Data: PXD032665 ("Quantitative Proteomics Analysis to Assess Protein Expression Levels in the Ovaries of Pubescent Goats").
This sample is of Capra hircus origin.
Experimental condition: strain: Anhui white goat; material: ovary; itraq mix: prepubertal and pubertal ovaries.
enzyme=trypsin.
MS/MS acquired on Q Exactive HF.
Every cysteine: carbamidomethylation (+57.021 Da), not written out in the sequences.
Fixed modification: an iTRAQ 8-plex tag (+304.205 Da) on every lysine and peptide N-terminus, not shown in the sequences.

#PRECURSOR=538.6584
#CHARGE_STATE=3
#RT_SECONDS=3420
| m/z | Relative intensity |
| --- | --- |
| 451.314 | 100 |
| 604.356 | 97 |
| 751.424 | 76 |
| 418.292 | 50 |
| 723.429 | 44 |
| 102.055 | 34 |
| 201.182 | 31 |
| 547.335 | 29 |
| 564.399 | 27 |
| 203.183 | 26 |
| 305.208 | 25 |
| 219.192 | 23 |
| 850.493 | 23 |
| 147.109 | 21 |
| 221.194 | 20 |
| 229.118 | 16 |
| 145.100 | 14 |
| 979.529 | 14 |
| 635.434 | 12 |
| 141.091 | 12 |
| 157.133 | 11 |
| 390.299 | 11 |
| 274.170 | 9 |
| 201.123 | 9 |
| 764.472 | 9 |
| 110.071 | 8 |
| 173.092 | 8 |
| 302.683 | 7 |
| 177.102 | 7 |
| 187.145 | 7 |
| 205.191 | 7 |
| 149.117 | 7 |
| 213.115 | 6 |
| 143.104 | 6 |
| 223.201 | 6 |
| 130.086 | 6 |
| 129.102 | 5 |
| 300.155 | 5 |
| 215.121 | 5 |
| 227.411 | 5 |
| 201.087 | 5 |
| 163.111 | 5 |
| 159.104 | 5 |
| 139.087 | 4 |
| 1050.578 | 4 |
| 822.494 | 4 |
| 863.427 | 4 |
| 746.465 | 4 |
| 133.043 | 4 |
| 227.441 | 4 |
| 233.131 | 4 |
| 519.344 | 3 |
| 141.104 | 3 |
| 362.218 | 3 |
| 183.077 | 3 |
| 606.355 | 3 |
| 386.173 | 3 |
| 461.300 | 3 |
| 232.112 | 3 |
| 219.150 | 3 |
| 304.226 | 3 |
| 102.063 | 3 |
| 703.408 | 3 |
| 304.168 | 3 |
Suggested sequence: IEGFVEALK (prob. 99%)
PTMs: only the fixed ones; Molecular formula: C61[13C]14H124N16[15N]2O20; Theoretical neutral mass: 1612.9650 Da; Error: -7.2 ppm; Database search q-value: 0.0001; Source protein: Translation initiation factor eIF2B subunit beta (EIF2B2, A0A452FEY1); Residues: 15-23; Measured neutral mass: 1612.953 Da
Explained peaks:
102.055  imm E
173.092  int(EA-CO)
183.077  int(EA-H2O)
201.087  int(EA)
201.123  int(VE-CO)
229.118  int(VE)
300.155  int(VEA)
305.208  whole tag
390.299  a1
418.292  b1
451.314  y1
519.344  a2
547.335  b2
564.399  y2
604.356  b3
635.434  y3
723.429  a4
746.465  y4-H2O
751.424  b4
764.472  y4
822.494  a5
850.493  b5
979.529  b6
1050.578  b7